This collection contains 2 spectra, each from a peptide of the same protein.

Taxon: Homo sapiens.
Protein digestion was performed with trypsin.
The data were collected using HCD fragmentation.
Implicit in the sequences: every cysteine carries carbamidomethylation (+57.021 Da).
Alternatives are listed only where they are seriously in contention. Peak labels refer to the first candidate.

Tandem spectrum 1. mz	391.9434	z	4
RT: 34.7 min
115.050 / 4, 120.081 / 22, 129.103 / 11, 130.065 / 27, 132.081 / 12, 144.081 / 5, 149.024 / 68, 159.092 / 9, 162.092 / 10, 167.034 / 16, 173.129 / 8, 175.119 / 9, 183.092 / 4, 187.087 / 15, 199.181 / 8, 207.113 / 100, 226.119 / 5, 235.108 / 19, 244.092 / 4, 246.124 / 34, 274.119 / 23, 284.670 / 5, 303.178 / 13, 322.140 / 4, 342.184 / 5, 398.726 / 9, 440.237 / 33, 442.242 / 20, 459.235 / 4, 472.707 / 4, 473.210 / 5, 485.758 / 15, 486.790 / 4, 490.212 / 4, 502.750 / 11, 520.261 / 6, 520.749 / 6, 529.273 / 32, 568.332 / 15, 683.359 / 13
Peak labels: [(120.081, "imm F"), (159.092, "imm W"), (175.119, "y1+"), (207.113, "a2+"), (235.108, "b2+"), (246.124, "int SW-CO"), (274.119, "int SW"), (284.670, "y4++"), (303.178, "y2+"), (322.140, "b3+"), (342.184, "y5++"), (398.726, "y6++"), (440.237, "y3+"), (442.242, "y7++"), (485.758, "y8++"), (490.212, "b4-H2O+"), (529.273, "y9++"), (568.332, "y4+"), (683.359, "y5+")]
Putative IDs:
  SFSWSSSLDKHQR (0.99)

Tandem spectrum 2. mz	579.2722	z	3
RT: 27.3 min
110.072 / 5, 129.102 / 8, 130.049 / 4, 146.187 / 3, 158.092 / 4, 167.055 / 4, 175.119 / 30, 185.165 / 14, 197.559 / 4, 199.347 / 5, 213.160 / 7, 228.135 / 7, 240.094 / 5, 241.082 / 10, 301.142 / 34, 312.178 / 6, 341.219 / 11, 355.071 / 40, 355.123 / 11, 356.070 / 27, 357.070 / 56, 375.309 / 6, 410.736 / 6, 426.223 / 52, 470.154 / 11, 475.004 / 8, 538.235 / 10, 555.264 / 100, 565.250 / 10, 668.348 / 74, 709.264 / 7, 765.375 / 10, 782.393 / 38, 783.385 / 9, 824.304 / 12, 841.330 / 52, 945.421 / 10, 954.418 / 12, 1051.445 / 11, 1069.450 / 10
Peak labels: [(110.072, "imm H"), (158.092, "y1-NH3+"), (175.119, "y1+"), (228.135, "int NL"), (241.082, "b2+"), (312.178, "y2+"), (341.219, "int LNL"), (355.123, "b3+"), (426.223, "y3+"), (470.154, "b4+"), (538.235, "y4-NH3+"), (555.264, "y4+"), (668.348, "y5+"), (782.393, "y6+"), (824.304, "b7-NH3+"), (841.330, "b7+"), (954.418, "b8+")]
Putative IDs:
  (pyro)-QENDKENLNLENHR (0.99)

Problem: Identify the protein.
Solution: Zinc finger protein 18 (ZNF18, P17022).

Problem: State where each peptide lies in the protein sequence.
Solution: QENDKENLNLENHR (291-304), SFSWSSSLDKHQR (528-540).

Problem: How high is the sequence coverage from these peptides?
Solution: covered=27; length=549 residues; coverage=5%